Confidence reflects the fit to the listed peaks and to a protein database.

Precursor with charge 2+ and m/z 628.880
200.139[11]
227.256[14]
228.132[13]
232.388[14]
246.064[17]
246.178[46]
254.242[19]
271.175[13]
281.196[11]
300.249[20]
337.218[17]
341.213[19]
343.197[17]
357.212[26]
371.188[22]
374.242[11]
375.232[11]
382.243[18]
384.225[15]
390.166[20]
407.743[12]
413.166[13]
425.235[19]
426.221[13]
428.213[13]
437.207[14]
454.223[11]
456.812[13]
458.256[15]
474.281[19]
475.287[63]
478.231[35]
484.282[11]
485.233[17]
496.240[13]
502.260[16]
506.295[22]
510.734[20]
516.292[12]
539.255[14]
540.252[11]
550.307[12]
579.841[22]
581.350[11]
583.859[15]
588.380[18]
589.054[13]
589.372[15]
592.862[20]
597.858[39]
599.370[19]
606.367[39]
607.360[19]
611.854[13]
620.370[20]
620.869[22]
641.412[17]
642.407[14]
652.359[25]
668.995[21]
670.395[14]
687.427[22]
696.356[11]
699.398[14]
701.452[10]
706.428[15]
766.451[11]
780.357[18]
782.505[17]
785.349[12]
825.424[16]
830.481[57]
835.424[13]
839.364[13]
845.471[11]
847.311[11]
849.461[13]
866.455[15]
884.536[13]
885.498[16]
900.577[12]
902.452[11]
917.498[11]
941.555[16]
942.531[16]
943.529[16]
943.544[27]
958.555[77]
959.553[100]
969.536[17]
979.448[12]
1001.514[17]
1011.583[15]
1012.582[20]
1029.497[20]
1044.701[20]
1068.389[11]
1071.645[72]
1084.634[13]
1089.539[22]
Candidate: [+57.0215]-KIQEILTQVK
Conf.: probable, 90%
Lower-ranked matches: none
PTMs: carbamidomethylation on the N-terminus
Chemical formula: C56H101N15O17
Intensity explained: 24%
Backbone bonds with an ion: 7 of 9
Precursor neutral mass: 1255.745 Da
Ion assignments: y8 958.555, y9 1071.645, y4 475.287, y2 246.178, y3-NH3 357.212, b5-NH3 652.359, b8++ 506.295, p-NH3++ isotope 620.869, p-NH3++ 620.370, y5 588.380, internal LTQ 343.197, y4-NH3 458.256, b8 1011.583, y3 374.242, b2-H2O 281.196, y6 701.452

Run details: Sample organism: Homo sapiens. Recorded for this sample: strain: FreeStyle 293-F; material: cells; treatment: biotinylated GCGR antagonist; dose: 1 µM; time: 10 min. Cleavage enzyme: trypsin.